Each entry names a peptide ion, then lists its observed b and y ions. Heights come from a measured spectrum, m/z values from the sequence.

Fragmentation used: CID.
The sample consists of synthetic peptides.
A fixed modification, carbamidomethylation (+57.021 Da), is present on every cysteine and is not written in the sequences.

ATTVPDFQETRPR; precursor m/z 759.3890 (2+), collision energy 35
BEGIN PEAKS
272.172 | 8% y2,
274.140 | 2% b3,
373.208 | 5% b4,
428.273 | 2% y3,
467.249 | 100% y7 2+,
470.261 | 1% b5,
524.762 | 1% y8 2+,
529.320 | 27% y4,
573.289 | 35% y9 2+,
585.288 | 4% b6,
622.823 | 11% y10 2+,
623.807 | 1% b11 2+,
658.363 | 9% y5,
672.333 | 1% b12 2+,
673.347 | 10% y11 2+,
723.870 | 3% y12 2+,
732.356 | 4% b7,
786.422 | 3% y6,
860.415 | 1% b8,
933.490 | 29% y7,
989.457 | 6% b9,
1048.517 | 4% y8,
1090.505 | 1% b10,
1145.570 | 34% y9,
1244.638 | 1% y10,
1246.606 | 10% b11,
1343.659 | 2% b12,
1345.686 | 1% y11
END PEAKS

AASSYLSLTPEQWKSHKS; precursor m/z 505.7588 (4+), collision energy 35
BEGIN PEAKS
143.081 | 1% b2,
153.417 | 1% y4 3+,
186.106 | 2% y3 2+,
230.114 | 1% b3,
234.145 | 1% y2,
258.142 | 1% y6 3+,
317.146 | 1% b4,
343.842 | 1% y8 3+,
371.204 | 1% y3,
376.193 | 16% y9 3+,
409.875 | 17% y10 3+,
447.570 | 25% y11 3+,
450.738 | 2% y7 2+,
458.236 | 3% y4,
480.209 | 10% b5,
514.275 | 4% y13 3+,
515.259 | 1% y8 2+,
563.786 | 100% y9 2+,
568.630 | 5% y14 3+,
586.331 | 2% y5,
593.293 | 7% b6,
596.297 | 1% b16 3+,
597.641 | 5% y15 3+,
614.309 | 55% y10 2+,
650.330 | 10% y17 3+,
670.852 | 16% y11 2+,
680.325 | 7% b7,
714.367 | 30% y12 2+,
770.910 | 2% y13 2+,
772.410 | 1% y6,
793.409 | 4% b8,
825.412 | 1% b15 2+,
852.441 | 3% y14 2+,
893.942 | 1% b16 2+,
894.457 | 1% b9,
900.469 | 1% y7,
939.473 | 1% y16 2+
END PEAKS

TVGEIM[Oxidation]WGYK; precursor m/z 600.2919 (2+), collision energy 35
BEGIN PEAKS
201.123 | 12% b2,
258.145 | 1% b3,
310.176 | 2% y2,
367.198 | 3% y3,
387.187 | 4% b4,
407.202 | 1% y6 2+,
500.234 | 14% y8 2+,
500.271 | 14% b5,
553.277 | 7% y4,
647.307 | 2% b6,
700.312 | 13% y5,
813.396 | 16% y6,
833.386 | 6% b7,
890.408 | 2% b8,
942.439 | 3% y7,
999.460 | 100% y8,
1053.471 | 4% b9,
1098.529 | 1% y9
END PEAKS

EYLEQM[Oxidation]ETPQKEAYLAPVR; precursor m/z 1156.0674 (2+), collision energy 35
BEGIN PEAKS
371.240 | 13% y3,
406.197 | 1% b3,
442.277 | 12% y4,
523.803 | 1% y9 2+,
535.240 | 2% b4,
555.361 | 7% y5,
663.298 | 1% b5,
686.883 | 2% y12 2+,
697.319 | 1% b11 2+,
718.425 | 12% y6,
751.404 | 1% y13 2+,
761.840 | 1% b12 2+,
789.462 | 22% y7,
810.334 | 2% b6,
878.890 | 1% b14 2+,
888.951 | 18% y15 2+,
918.504 | 20% y8,
935.432 | 1% b15 2+,
939.376 | 3% b7,
1019.477 | 1% b17 2+,
1040.424 | 6% b8,
1046.599 | 12% y9,
1091.546 | 6% y18 2+,
1174.658 | 2% y10,
1265.535 | 1% b10,
1271.711 | 100% y11,
1372.758 | 36% y12,
1393.630 | 1% b11,
1501.801 | 16% y13,
1522.673 | 6% b12,
1593.710 | 3% b13,
1648.836 | 7% y14,
1756.773 | 2% b14,
1869.858 | 5% b15,
1905.938 | 1% y16,
1940.895 | 8% b16
END PEAKS

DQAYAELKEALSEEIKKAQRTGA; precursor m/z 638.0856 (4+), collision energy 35
BEGIN PEAKS
244.093 | 91% b2,
244.477 | 91% y7 3+,
248.124 | 1% y3,
266.646 | 1% y5 2+,
287.175 | 1% y8 3+,
302.164 | 2% y6 2+,
315.130 | 44% b3,
366.212 | 6% y7 2+,
367.884 | 2% y10 3+,
404.225 | 3% y4,
430.259 | 6% y8 2+,
460.230 | 3% b8 2+,
477.604 | 17% y13 3+,
478.193 | 13% b4,
501.283 | 8% y14 3+,
532.284 | 11% y5,
544.297 | 14% y15 3+,
549.230 | 10% b5,
551.322 | 11% y10 2+,
560.269 | 11% b10 2+,
603.321 | 27% y6,
606.976 | 8% b16 3+,
615.844 | 35% y11 2+,
616.812 | 30% b11 2+,
649.674 | 1% b17 3+,
659.360 | 79% y12 2+,
660.328 | 83% b12 2+,
673.353 | 7% b18 3+,
678.273 | 11% b6,
715.902 | 100% y13 2+,
716.039 | 100% b19 3+,
731.416 | 17% y7,
751.420 | 59% y14 2+,
768.073 | 5% b20 3+,
789.370 | 11% b14 2+,
791.357 | 12% b7,
801.755 | 8% b21 3+,
815.942 | 90% y15 2+,
845.912 | 1% b15 2+,
859.511 | 8% y8,
879.989 | 13% y16 2+,
919.452 | 4% b8,
936.531 | 17% y17 2+,
972.595 | 2% y9,
1001.052 | 5% y18 2+,
1009.526 | 1% b18 2+,
1036.571 | 5% y19 2+,
1048.495 | 3% b9,
1073.555 | 1% b19 2+,
1101.637 | 3% y10,
1118.103 | 1% y20 2+,
1119.532 | 7% b10,
1151.605 | 1% b20 2+,
1153.621 | 1% y21 2+,
1202.129 | 1% b21 2+,
1217.651 | 1% y22 2+,
1232.616 | 2% b11,
1317.712 | 1% y12,
1319.648 | 1% b12,
1430.796 | 1% y13,
1448.690 | 1% b13,
1501.833 | 1% y14,
1577.733 | 1% b14,
1690.817 | 1% b15
END PEAKS

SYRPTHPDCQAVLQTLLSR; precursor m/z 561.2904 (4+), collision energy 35
BEGIN PEAKS
175.119 | 3% y1,
188.121 | 1% y3 2+,
204.106 | 1% b3 2+,
248.126 | 1% b6 3+,
251.103 | 1% b2,
262.151 | 15% y2,
280.477 | 1% b7 3+,
295.187 | 5% y5 2+,
303.156 | 2% b5 2+,
318.819 | 1% b8 3+,
359.216 | 12% y6 2+,
371.685 | 4% b6 2+,
372.163 | 2% b9 3+,
375.235 | 65% y3,
407.204 | 32% b3,
414.849 | 12% b10 3+,
415.758 | 19% y7 2+,
420.212 | 3% b7 2+,
438.528 | 31% b11 3+,
465.293 | 3% y8 2+,
471.551 | 43% b12 3+,
488.319 | 32% y4,
504.257 | 7% b4,
509.245 | 55% b13 3+,
546.619 | 18% y14 3+,
564.840 | 10% y10 2+,
580.302 | 31% y15 3+,
585.614 | 94% b15 3+,
589.367 | 34% y5,
605.304 | 4% b5,
621.770 | 16% b10 2+,
644.856 | 2% y11 2+,
657.288 | 43% b11 2+,
661.004 | 29% b17 3+,
664.686 | 2% y17 3+,
690.014 | 17% b18 3+,
702.369 | 4% y12 2+,
706.822 | 100% b12 2+,
717.425 | 27% y6,
742.363 | 12% b6,
763.364 | 42% b13 2+,
819.425 | 2% y14 2+,
827.394 | 25% b14 2+,
830.509 | 10% y7,
839.416 | 3% b7,
869.949 | 5% y15 2+,
877.918 | 7% b15 2+,
918.475 | 1% y16 2+,
929.578 | 1% y8,
934.460 | 5% b16 2+,
954.443 | 1% b8,
996.526 | 1% y17 2+,
1000.615 | 1% y9,
1034.518 | 1% b18 2+,
1128.674 | 1% y10,
1288.704 | 1% y11
END PEAKS